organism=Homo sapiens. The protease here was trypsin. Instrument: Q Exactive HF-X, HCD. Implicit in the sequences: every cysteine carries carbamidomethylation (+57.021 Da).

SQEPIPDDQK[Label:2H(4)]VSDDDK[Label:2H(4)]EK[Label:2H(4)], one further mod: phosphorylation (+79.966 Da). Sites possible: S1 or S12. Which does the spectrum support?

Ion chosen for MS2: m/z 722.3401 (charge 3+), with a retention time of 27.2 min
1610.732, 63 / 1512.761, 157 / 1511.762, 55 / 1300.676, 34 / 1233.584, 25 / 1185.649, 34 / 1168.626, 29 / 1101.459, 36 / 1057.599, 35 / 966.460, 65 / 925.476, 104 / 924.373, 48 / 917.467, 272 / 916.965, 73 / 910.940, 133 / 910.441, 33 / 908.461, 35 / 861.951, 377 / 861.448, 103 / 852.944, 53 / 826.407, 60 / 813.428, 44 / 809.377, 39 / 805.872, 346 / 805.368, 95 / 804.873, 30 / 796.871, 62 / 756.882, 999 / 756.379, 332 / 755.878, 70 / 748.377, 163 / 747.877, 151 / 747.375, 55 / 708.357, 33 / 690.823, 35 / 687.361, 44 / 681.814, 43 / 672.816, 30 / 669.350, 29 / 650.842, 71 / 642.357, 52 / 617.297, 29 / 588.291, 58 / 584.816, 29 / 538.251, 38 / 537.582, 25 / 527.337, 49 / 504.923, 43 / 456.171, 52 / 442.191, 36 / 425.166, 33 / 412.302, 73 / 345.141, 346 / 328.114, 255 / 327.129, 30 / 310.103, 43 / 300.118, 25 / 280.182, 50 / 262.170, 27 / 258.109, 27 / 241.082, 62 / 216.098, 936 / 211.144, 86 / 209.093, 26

The assignment to S12 agrees with b2 at 216.098, b3 at 345.141 and y13++ at 805.872, while the assignment to S1 does not. The answer is S12, corresponding to SQEPIPDDQK[Label:2H(4)]VS[Phospho]DDDK[Label:2H(4)]EK[Label:2H(4)].

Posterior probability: 99%
Peak identities: 280.182 -> y2, 412.302 -> y3, 527.337 -> y4, 642.357 -> y5, 924.373 -> y7, 1610.732 -> y13, 805.872 -> y13++, 910.940 -> y15++, 216.098 -> b2, 345.141 -> b3, 442.191 -> b4, 262.170 -> y2-H2O, 826.407 -> y7-H3PO4, 925.476 -> y8-H3PO4, 1057.599 -> y9-H3PO4, 1185.649 -> y10-H3PO4, 1300.676 -> y11-H3PO4, 650.842 -> y11-H3PO4++, 690.823 -> y11-H2O++, 708.357 -> y12-H3PO4++, 1512.761 -> y13-H3PO4, 756.882 -> y13-H3PO4++, 796.871 -> y13-H2O++, 813.428 -> y14-H3PO4++, 861.951 -> y15-H3PO4++, 966.460 -> y16-H2O++, 327.129 -> b3-H2O, 328.114 -> b3-NH3, 425.166 -> b4-NH3, 538.251 -> b5-NH3, 211.144 -> int. PI, 258.109 -> int. QE, 456.171 -> int. PDDQ, 588.291 -> int. PDDQK[Label:2H(4)], 687.361 -> int. PDDQK[Label:2H(4)]V